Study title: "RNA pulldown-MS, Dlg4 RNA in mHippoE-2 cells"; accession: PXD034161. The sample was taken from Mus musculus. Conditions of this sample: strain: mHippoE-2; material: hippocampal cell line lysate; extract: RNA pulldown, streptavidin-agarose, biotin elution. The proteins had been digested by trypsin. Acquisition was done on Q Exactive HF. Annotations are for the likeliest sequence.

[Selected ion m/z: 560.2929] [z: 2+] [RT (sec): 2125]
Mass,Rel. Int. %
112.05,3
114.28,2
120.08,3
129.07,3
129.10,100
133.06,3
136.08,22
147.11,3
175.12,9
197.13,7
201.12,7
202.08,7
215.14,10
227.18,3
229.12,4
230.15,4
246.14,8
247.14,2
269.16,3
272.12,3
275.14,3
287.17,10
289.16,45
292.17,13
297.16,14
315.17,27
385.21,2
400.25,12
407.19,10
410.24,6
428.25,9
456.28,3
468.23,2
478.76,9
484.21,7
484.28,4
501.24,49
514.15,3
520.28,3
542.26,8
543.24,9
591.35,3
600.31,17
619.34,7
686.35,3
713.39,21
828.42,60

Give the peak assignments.
| m/z | ion |
|---|---|
| 175.12 | y1 |
| 289.16 | y2 |
| 501.24 | y4 |
| 600.31 | y5 |
| 713.39 | y6 |
| 828.42 | y7 |
| 478.76 | y8++ |
| 292.17 | b2 |
| 407.19 | b3 |
| 520.28 | b4 |
| 619.34 | b5 |
| 484.21 | y4-NH3 |
| 275.14 | b2-NH3 |
| 591.35 | a5 |
| 197.13 | VP internal |
| 201.12 | DL-CO internal |
| 229.12 | DL internal |
| 456.28 | KDLV internal |
| 136.08 | immonium Y |

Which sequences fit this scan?
YKDLVPDNR, near certain

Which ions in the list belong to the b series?
b2, b3, b4 and b5.